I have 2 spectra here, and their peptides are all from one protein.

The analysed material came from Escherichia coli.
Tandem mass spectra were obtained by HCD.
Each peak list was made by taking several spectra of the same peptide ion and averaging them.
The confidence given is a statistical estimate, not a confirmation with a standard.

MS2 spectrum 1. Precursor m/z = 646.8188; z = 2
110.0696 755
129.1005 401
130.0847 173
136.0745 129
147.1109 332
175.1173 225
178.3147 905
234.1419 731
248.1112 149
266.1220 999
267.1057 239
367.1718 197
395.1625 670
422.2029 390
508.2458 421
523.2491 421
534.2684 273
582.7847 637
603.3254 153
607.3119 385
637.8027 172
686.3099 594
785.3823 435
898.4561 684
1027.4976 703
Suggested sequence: AGHELVYTGMSK (prob. 99%)
Peak annotations: 110.07 [imm. H]; 129.10 [y1-H2O]; 130.08 [y1-NH3]; 136.07 [imm. Y]; 147.11 [y1]; 234.14 [y2]; 248.11 [b3-H2O]; 266.12 [b3]; 267.11 [int(HE)]; 367.17 [a4]; 395.16 [b4]; 422.20 [y4]; 508.25 [b5]; 523.25 [y5]; 582.78 [y10^2]; 607.31 [b6]; 637.80 [prec-H2O^2]; 686.31 [y6]; 785.38 [y7]; 898.46 [y8]; 1027.50 [y9]

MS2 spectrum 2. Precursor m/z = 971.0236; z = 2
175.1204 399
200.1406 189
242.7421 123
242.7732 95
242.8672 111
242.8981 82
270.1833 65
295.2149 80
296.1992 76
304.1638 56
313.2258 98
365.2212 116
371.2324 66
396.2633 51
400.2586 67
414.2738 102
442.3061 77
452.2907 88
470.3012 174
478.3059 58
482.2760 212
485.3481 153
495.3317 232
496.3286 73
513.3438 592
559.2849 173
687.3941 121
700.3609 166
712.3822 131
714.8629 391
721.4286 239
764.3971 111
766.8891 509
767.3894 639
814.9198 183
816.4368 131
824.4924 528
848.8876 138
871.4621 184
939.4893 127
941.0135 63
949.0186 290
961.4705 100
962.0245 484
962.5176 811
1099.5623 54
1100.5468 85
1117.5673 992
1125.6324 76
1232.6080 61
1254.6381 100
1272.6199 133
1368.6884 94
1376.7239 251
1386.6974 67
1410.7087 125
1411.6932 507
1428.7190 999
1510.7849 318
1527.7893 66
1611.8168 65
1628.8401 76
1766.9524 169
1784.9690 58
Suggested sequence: AKITVPVDATEEQVRER (prob. 99%)
Peak annotations: 175.12 [y1]; 200.14 [b2]; 295.21 [b3-H2O]; 296.20 [b3-NH3]; 304.16 [y2]; 313.23 [b3]; 396.26 [b4-H2O]; 414.27 [b4]; 442.31 [int(KITV)]; 485.35 [a5]; 495.33 [b5-H2O]; 496.33 [b5-H2O iso1]; 513.34 [b5]; 559.28 [y9^2]; 687.39 [y5]; 714.86 [y12^2]; 764.40 [y13^2]; 814.92 [y14^2]; 816.44 [y6]; 824.49 [b8]; 871.46 [y15^2]; 962.02 [prec-H2O^2]; 962.52 [prec-NH3^2]; 1099.56 [y9-H2O]; 1100.55 [y9-NH3]; 1117.57 [y9]; 1125.63 [b11]; 1410.71 [y12-H2O]; 1411.69 [y12-NH3]; 1428.72 [y12]; 1527.79 [y13]; 1611.82 [y14-NH3]; 1628.84 [y14]; 1766.95 [b16]

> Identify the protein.
Leucine--tRNA ligase (leuS, P07813).

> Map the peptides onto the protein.
AGHELVYTGMSK (608-619), AKITVPVDATEEQVRER (812-828).

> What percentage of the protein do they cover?
They cover 3% of the protein, 29 of its 860 residues.